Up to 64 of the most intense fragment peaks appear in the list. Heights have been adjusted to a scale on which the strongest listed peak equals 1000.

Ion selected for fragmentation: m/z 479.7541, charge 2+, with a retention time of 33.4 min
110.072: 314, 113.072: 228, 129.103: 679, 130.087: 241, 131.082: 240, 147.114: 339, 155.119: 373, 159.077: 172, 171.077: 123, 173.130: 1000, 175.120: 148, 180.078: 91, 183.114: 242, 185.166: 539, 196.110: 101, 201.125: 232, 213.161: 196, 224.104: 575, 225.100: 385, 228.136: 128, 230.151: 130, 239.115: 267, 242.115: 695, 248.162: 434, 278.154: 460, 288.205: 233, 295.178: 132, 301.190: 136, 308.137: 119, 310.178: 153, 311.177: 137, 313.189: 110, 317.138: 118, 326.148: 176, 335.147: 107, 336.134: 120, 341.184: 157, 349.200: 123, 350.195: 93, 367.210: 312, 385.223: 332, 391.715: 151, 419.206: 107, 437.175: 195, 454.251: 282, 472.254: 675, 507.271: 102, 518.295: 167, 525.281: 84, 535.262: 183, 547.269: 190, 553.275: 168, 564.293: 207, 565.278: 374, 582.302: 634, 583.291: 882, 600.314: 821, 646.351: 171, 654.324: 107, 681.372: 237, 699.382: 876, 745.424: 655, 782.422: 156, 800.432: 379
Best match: ASTVQSHTK (almost certain)
Modified residues: none
Formula: C39H67N13O15
Mass error: +5.9 ppm
From protein: Guanylate-binding protein 5 (GBP5, Q96PP8)
Residues: 68-76
Species: Homo sapiens
Observed mass: 957.494 Da
Residues whose order the peaks leave open: A1-S2
Labelled peaks: 147.114 -> y1 | 248.162 -> y2 | 385.223 -> y3 | 472.254 -> y4 | 600.314 -> y5 | 699.382 -> y6 | 350.195 -> y6++ | 800.432 -> y7 | 159.077 -> b2 | 129.103 -> y1-H2O | 130.087 -> y1-NH3 | 230.151 -> y2-H2O | 367.210 -> y3-H2O | 582.302 -> y5-H2O | 583.291 -> y5-NH3 | 681.372 -> y6-H2O | 782.422 -> y7-H2O | 391.715 -> y7-H2O++ | 242.115 -> b3-H2O | 341.184 -> b4-H2O | 131.082 -> a2 | 173.130 -> internal TV-CO | 183.114 -> internal TV-H2O | 201.125 -> internal TV | 225.100 -> internal SH | 228.136 -> internal VQ | 239.115 -> internal HT | 308.137 -> internal SHT-H2O | 326.148 -> internal SHT | 110.072 -> Imm-H

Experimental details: The sample analysed here came from Homo sapiens. Precursor fragmentation: HCD.